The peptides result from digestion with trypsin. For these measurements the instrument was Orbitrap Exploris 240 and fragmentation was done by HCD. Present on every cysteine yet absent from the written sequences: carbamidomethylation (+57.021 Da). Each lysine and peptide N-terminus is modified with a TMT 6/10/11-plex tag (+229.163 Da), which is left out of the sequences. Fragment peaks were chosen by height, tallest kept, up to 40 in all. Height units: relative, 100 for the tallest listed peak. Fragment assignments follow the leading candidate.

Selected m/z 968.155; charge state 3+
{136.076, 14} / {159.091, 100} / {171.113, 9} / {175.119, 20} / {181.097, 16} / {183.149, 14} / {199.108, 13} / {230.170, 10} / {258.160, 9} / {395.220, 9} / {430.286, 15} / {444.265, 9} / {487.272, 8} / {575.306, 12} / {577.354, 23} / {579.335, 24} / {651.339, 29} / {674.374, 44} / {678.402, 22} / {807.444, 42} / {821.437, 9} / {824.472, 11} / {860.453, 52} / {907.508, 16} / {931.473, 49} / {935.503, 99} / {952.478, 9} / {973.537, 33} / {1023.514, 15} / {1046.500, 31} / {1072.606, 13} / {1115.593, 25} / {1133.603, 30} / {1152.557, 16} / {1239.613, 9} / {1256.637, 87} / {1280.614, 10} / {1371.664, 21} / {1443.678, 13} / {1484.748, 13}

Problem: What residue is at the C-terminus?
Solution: Arginine (R).

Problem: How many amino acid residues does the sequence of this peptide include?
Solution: Peptide length = 24 residues.

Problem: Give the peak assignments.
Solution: 175.12 -> y1, 579.34 -> y5, 821.44 -> y7, 952.48 -> y8, 1023.51 -> y9, 1152.56 -> y10, 1280.61 -> y11, 1443.68 -> y12, 444.27 -> b2, 575.31 -> b3, 674.37 -> b4, 860.45 -> b5, 973.54 -> b6, 1072.61 -> b7, 136.08 -> Imm-Y, 159.09 -> Imm-W, 230.17 -> whole tag

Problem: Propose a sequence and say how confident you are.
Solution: VDMVWIVGGSSVYQEAMNQPGHLR
Certainty: 99%
Alternatives: nothing close
Another precursor seems to contribute: TVFTEQPTWVIDPIDGTTNFVHR, charge 3, m/z 968.17; its peaks: 430.29 -> b2, 577.35 -> b3, 678.40 -> b4, 807.44 -> b5, 931.47 -> y8, 935.50 -> b6, 1046.50 -> y9, 1133.60 -> b8, 1256.64 -> y11, 1371.66 -> y12, 1484.75 -> y13